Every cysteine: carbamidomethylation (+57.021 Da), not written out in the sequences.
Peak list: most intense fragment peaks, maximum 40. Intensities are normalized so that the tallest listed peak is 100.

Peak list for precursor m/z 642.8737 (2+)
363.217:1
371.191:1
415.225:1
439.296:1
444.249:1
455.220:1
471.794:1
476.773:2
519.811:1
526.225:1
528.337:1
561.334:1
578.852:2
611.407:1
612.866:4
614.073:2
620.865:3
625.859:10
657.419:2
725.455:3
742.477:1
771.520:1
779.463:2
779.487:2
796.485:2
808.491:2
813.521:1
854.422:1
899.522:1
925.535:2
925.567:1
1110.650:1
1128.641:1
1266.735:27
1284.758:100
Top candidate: QTIEANLALRR
Estimated probability: 90%
Modified residues: none
Matched intensity: 9%
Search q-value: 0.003
From protein: ATP synthase epsilon chain, chloroplastic (atpE, P09468)
Residues: 111-121
Measured neutral mass: 1283.733 Da
Residues whose order the peaks leave open: T2-E4, N6-R11
Fragment annotation:
363.217:1 [y6-NH3^2]
371.191:1 [?]
415.225:1 [?]
439.296:1 [?]
444.249:1 [?]
455.220:1 [b4-NH3]
471.794:1 [?]
476.773:2 [?]
519.811:1 [y9-NH3^2]
526.225:1 [?]
528.337:1 [?]
561.334:1 [?]
578.852:2 [y10^2]
611.407:1 [y5-NH3]
612.866:4 [?]
614.073:2 [?]
620.865:3 [?]
625.859:10 [?]
657.419:2 [?]
725.455:3 [y6-NH3]
742.477:1 [y6]
771.520:1 [?]
779.463:2 [?]
779.487:2 [?]
796.485:2 [y7-NH3]
808.491:2 [?]
813.521:1 [y7]
854.422:1 [?]
899.522:1 [?]
925.535:2 [y8-NH3]
925.567:1 [?]
1110.650:1 [?]
1128.641:1 [?]
1266.735:27 [?]
1284.758:100 [?]

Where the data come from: This sample is of Arabidopsis thaliana origin. Seedling proteins extracted in sucrose/Tris buffer, anti-GFP magnetic bead immunoprecipitation, DTT reduction, iodoacetamide alkylation, trypsin digestion; Easy-nLC 1200 coupled to timsTOF Pro LC-MS/MS. Recorded for this sample: material: seedlings; time: 10 days; extract: anti-GFP immunoprecipitation. Protease used: trypsin. The measurements used timsTOF Pro as the mass spectrometer and CID for fragmentation.